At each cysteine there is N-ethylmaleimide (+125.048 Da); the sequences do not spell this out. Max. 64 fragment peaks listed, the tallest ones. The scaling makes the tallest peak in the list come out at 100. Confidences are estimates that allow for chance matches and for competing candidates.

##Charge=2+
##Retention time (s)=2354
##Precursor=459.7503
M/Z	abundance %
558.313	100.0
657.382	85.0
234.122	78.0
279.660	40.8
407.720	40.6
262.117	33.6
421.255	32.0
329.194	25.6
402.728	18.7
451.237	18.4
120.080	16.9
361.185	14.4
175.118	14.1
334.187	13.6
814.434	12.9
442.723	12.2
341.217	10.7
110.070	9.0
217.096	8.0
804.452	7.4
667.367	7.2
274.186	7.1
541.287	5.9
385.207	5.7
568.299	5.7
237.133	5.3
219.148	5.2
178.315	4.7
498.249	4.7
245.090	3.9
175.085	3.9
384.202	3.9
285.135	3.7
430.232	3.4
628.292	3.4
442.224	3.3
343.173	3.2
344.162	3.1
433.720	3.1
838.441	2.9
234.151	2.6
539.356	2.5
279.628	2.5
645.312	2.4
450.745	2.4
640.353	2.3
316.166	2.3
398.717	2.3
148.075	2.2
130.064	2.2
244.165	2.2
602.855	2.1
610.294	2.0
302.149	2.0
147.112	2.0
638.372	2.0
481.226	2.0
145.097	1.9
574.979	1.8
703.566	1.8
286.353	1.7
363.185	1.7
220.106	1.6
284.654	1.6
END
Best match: NFVHFVR - 99%
Theoretical neutral mass: 917.4872 Da | Matched intensity: 75% | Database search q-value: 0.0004 | Observed mass: 917.486 Da | Stretches of unproven order: none
Annotated peaks:
  110.070 immonium H
  120.080 immonium F
  175.118 y1
  234.122 a2
  237.133 internal VH
  245.090 b2-17
  262.117 b2
  274.186 y2
  279.660 y4(2+)
  285.135 internal HF
  329.194 y5(2+)
  343.173 b3-18
  344.162 b3-17
  361.185 b3
  384.202 internal FVH
  402.728 y6(2+)
  421.255 y3
  450.745 precursor-18(2+)
  451.237 precursor-17(2+)
  498.249 b4
  541.287 y4-17
  558.313 y4
  628.292 b5-17
  640.353 y5-17
  645.312 b5
  657.382 y5
  804.452 y6

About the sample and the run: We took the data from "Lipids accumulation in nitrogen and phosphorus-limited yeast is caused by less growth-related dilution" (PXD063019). The study covers Yarrowia lipolytica and Rhodotorula toruloides. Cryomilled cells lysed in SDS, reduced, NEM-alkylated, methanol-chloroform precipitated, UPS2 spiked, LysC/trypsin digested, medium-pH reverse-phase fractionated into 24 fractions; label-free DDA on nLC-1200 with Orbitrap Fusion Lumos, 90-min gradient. Sample details: strain: IFO0880; material: cells; method: label-free data-dependent acquisition, Orbitrap Fusion Lumos. Proteins were digested with trypsin. Which fragmentation method? HCD.